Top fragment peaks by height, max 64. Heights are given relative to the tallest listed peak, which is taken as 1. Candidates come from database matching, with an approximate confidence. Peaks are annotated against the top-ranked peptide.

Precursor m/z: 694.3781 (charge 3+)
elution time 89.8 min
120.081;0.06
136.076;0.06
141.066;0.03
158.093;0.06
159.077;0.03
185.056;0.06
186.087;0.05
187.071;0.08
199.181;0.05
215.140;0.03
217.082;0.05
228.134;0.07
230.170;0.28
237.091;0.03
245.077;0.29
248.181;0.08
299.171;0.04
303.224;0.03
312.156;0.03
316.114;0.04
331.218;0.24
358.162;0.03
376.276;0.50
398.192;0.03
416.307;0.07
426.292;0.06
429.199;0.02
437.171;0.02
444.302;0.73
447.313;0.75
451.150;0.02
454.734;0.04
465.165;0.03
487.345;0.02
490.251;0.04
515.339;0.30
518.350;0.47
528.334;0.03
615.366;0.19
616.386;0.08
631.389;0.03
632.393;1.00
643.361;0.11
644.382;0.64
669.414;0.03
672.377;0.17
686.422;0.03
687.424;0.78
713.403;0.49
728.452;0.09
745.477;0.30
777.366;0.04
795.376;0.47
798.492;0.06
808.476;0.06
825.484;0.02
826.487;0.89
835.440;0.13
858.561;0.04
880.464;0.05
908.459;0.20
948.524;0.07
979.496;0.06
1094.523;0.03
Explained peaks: 376.28 -> y1, 447.31 -> y2, 518.35 -> y3, 632.39 -> y4, 745.48 -> y5, 858.56 -> y6, 331.22 -> b1, 444.30 -> b2, 515.34 -> b3, 644.38 -> b4, 795.38 -> b5, 908.46 -> b6, 979.50 -> b7, 1094.52 -> b8, 615.37 -> y4-NH3, 728.45 -> y5-NH3, 426.29 -> b2-H2O, 777.37 -> b5-H2O, 303.22 -> a1, 416.31 -> a2, 487.35 -> a3, 616.39 -> a4, 880.46 -> a6, 158.09 -> NA-CO internal, 159.08 -> AD-CO internal, 186.09 -> NA internal, 187.07 -> AD internal, 217.08 -> DE-CO internal, 228.13 -> IN internal, 245.08 -> DE internal, 299.17 -> INA internal, 316.11 -> ADE internal, 358.16 -> DEL internal, 429.20 -> LADE internal, 451.15 -> C(+47.98)LAD internal, 465.17 -> IAEC(+47.98) internal, 230.17 -> cleaved tag
Best hit: (+229.16)-TIAEC(+47.98)LADELINAAK(+229.16) [0.90]
Mods: a TMT 6/10/11-plex tag on the N-terminus, trioxidation on C5 and a TMT 6/10/11-plex tag on K15; Molecular formula: C83[13C]8H155N19[15N]2O31S; Calculated monoisotopic mass: 2080.1128 Da; Source protein: Small ribosomal subunit protein uS7 (RPS5, P46782); Observed mass: 2080.112 Da

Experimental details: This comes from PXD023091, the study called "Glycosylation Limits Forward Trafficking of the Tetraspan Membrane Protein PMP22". The sample comes from Homo sapiens. Experimental condition: strain: HEK293; material: cell lysate; treatment: anti-myc co-immunoprecipitation (PMP22 bait); extract: anti-myc immunoprecipitate; method: TMT 6-plex, MudPIT LC-MS/MS. Proteins were digested with trypsin. MS/MS fragmentation: HCD.